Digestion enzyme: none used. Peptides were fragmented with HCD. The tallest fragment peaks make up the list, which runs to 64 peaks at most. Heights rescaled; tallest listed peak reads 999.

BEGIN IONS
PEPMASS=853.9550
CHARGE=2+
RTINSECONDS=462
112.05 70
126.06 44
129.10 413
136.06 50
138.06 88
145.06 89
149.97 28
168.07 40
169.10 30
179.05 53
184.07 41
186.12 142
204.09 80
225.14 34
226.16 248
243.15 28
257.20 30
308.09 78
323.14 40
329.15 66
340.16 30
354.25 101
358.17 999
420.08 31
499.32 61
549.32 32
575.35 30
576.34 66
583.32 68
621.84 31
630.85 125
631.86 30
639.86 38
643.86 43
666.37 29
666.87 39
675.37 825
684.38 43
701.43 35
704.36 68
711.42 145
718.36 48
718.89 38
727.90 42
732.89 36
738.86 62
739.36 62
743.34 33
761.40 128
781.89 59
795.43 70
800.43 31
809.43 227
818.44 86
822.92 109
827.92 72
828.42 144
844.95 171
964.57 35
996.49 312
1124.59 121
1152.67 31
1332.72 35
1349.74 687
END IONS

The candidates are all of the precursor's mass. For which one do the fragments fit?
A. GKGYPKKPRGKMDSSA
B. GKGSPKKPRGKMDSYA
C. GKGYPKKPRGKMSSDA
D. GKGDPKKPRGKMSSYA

D, i.e. GKGDPKKPRGKMSSYA. Matches (b and y ions) = 5 for A, 7 for B, 5 for C and 17 for D.

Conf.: 0.99
Interpreted peaks: [(743.34, "y(7)"), (996.49, "y(9) +PR"), (1124.59, "y(10) +K"), (1349.74, "y(12) +PK"), (675.37, "y(12)^2"), (732.89, "y(13)^2 +D"), (761.40, "y(14)^2 +G"), (186.12, "b(2) +GK"), (243.15, "b(3) +G"), (358.17, "b(4) +D"), (583.32, "b(6) +PK"), (711.42, "b(7) +K"), (964.57, "b(9) +PR"), (575.35, "b(11)^2 +GK"), (684.38, "b(13)^2 +MS"), (727.90, "b(14)^2 +S"), (809.43, "b(15)^2 +Y"), (1332.72, "y(12)-NH3"), (666.37, "y(12)-H2O^2"), (169.10, "b(2)-NH3"), (225.14, "b(3)-H2O"), (340.16, "b(4)-H2O"), (631.86, "b(12)-H2O^2"), (718.89, "b(14)-H2O^2"), (800.43, "b(15)-H2O^2"), (844.95, "parent-H2O^2"), (226.16, "internal-PK"), (257.20, "internal-KK"), (354.25, "internal-PKK"), (666.87, "y(12)-H2O^2 iso1")]